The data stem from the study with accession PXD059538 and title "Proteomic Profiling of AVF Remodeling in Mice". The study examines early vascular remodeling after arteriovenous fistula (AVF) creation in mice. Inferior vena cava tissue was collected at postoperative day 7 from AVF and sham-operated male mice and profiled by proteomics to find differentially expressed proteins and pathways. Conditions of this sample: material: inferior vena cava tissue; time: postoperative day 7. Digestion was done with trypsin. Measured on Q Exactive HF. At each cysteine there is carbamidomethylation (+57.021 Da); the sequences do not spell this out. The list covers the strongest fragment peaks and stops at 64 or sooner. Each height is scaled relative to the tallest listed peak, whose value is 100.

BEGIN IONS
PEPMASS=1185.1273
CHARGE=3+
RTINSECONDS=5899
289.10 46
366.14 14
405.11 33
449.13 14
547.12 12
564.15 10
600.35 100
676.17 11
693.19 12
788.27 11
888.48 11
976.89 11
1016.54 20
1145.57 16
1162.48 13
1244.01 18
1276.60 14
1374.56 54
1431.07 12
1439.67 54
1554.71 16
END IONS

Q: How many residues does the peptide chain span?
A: The peptide has 27 residues.

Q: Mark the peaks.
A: 289.10: b2; 405.11: CDE internal; 449.13: b3; 547.12: b4-NH3; 564.15: b4; 600.35: y5; 676.17: b5-NH3; 693.19: b5; 788.27: b6-H2O; 888.48: y7; 1016.54: y8; 1145.57: y9; 1162.48: y18^2; 1244.01: y19^2; 1276.60: y10; 1374.56: y21^2; 1431.07: y22^2; 1439.67: y11; 1554.71: y12

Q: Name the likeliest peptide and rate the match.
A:
  CQCDELCTYYQSCCADYMEQCKPQVTR - near certain